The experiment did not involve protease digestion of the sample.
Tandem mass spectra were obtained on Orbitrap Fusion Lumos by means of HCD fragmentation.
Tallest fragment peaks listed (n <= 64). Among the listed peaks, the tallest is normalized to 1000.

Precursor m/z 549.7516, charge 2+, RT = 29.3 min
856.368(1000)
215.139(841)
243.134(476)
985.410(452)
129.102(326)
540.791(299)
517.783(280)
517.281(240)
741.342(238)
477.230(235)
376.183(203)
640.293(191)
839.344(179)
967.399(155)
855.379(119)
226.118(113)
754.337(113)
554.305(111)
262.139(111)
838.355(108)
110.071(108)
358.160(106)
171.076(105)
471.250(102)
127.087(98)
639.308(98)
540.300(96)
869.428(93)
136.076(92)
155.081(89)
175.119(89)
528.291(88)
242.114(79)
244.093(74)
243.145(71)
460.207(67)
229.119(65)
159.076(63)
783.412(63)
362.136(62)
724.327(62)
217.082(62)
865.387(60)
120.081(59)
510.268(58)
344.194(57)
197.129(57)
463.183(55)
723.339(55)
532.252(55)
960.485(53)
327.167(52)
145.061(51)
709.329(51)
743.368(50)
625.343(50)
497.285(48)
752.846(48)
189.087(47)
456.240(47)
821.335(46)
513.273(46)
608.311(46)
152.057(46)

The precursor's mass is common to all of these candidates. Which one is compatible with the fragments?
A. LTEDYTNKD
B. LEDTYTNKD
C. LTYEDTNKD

LEDTYTNKD (B).

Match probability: 0.99
Interpreted peaks: 136.076 -> imm(Y), 189.087 -> int. DT-CO, 215.139 -> a2, 217.082 -> int. DT, 243.134 -> b2, 243.145 -> int. NK, 262.139 -> y2, 344.194 -> int. TNK, 358.160 -> b3, 376.183 -> y3, 460.207 -> y4-NH3, 477.230 -> y4, 640.293 -> y5, 741.342 -> y6, 838.355 -> y7-H2O, 839.344 -> y7-NH3, 856.368 -> y7, 967.399 -> y8-H2O, 985.410 -> y8